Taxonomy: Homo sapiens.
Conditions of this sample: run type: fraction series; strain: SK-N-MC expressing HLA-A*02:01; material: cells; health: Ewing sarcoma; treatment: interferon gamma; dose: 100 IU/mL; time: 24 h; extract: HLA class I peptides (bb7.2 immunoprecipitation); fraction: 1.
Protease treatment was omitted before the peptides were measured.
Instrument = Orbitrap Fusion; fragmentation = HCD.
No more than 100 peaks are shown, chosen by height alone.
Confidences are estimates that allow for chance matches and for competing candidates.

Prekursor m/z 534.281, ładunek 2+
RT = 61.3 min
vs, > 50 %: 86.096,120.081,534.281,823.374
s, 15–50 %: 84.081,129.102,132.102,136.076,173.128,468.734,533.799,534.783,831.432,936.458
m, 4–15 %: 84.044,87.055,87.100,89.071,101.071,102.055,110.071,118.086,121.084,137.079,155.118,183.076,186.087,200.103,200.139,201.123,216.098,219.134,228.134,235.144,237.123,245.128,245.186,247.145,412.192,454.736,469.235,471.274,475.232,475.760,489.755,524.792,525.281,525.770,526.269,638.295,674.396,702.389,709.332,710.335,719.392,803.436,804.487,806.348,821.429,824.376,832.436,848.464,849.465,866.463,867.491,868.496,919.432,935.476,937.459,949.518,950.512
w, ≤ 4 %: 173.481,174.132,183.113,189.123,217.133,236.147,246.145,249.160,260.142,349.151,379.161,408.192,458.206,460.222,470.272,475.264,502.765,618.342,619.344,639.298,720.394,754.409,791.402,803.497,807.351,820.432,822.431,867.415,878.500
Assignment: KMSQYANLL
Chance of being right: 0.99
Mods: none; Chemical formula: C47H78N12O14S; Monoisotopic mass: 1066.5481 Da; Intensity explained: 57%; Source protein: Protein transport protein Sec31A (SEC31A, O94979); Position in protein: 749-757; Organism: Homo sapiens; Observed mass: 1066.547 Da
Interpreted peaks:
| m/z | ion |
|---|---|
| 84.04 | immonium Q-NH3 |
| 84.08 | immonium K-NH3 |
| 86.10 | immonium L/I |
| 87.06 | immonium N |
| 87.10 | immonium L/I isotope |
| 101.07 | immonium Q |
| 132.10 | y1+ |
| 136.08 | immonium Y |
| 137.08 | immonium Y isotope |
| 186.09 | int AN |
| 200.14 | int NL-CO |
| 216.10 | int SQ |
| 228.13 | int NL |
| 245.19 | y2+ |
| 260.14 | b2+ |
| 349.15 | int YAN |
| 379.16 | int SQY |
| 412.19 | b7++ |
| 458.21 | b4-NH3+ |
| 460.22 | b8-NH3++ |
| 468.73 | b8++ |
| 469.24 | b8++ isotope |
| 475.23 | b4+ |
| 525.28 | precursor-H2O++ |
| 525.77 | precursor-NH3++ |
| 526.27 | precursor-NH3++ isotope |
| 534.28 | precursor++ |
| 534.78 | precursor++ isotope |
| 638.30 | b5+ |
| 639.30 | b5+ isotope |
| 709.33 | b6+ |
| 710.34 | b6+ isotope |
| 806.35 | b7-NH3+ |
| 807.35 | b7-NH3+ isotope |
| 823.37 | b7+ |
| 824.38 | b7+ isotope |
| 919.43 | b8-NH3+ |
| 936.46 | b8+ |
| 937.46 | b8+ isotope |
Likely also present: AQIKPFYTV (2+, m/z 533.80): y1+ 118.09, b2+ 200.10, y2+ 219.13, y6+ 754.41, b7+ 848.46, y7+ 867.49, b8+ 949.52